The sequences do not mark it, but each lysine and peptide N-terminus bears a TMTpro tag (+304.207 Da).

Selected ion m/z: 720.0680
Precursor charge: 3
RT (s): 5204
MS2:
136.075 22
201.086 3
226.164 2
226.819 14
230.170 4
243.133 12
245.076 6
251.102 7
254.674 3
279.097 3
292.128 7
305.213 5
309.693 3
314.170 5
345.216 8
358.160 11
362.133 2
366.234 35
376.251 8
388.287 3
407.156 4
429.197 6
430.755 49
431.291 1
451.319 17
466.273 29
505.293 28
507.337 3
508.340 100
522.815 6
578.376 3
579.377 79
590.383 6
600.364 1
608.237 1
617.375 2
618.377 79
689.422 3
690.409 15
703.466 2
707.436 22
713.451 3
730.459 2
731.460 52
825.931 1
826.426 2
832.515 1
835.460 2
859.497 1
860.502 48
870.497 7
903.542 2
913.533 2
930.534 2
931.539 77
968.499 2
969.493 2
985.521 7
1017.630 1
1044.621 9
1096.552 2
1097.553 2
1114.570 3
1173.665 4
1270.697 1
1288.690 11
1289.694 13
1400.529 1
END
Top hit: AEIIEAIEDYQAGK
Probability correct: 99%
Alternative assignments: none close
PTMs: only the fixed ones
Calculated monoisotopic mass: 2157.1814 Da
Precursor error: +0.3 ppm
Backbone bonds with an ion: 13 of 13
Precursor neutral mass: 2157.182 Da
Annotation:
y2: 508.340
y3: 579.377
b3: 618.377
b6: 931.539
b4: 731.460
b5: 860.502
b2: 505.293
imm Y: 136.075
y4: 707.436
y1: 451.319
y4-NH3: 690.409
b9 13C: 1289.694
int EI: 243.133
int IED: 358.160
b9: 1288.690
b7: 1044.621
b1: 376.251
y6: 985.521
int DY-CO: 251.102
y5: 870.497
int YQ: 292.128
int AIED: 429.197
int ED: 245.076
a3: 590.383
int IEA: 314.170
whole tag: 305.213
b8: 1173.665
int DYQ: 407.156
int EA: 201.086
y7: 1114.570
int DY: 279.097
y2 2+: 254.674
y4-H2O: 689.422
b4-H2O: 713.451
a4: 703.466
b6-H2O: 913.533
y1 2+: 226.164
a6: 903.542
y7-H2O 13C: 1097.553
y7-H2O: 1096.552
y6-NH3: 968.499
b3-H2O: 600.364

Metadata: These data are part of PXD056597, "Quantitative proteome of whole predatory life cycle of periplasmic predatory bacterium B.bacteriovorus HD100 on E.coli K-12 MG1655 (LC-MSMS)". The sample was sourced from Bdellovibrio bacteriovorus HD100. Conditions of this sample: strain: HD100 and K-12 MG1655; material: cell pellet; genotype: wild type; medium: Ca/HEPES buffer. Proteolysis: trypsin. Source instrument: Orbitrap Fusion Lumos.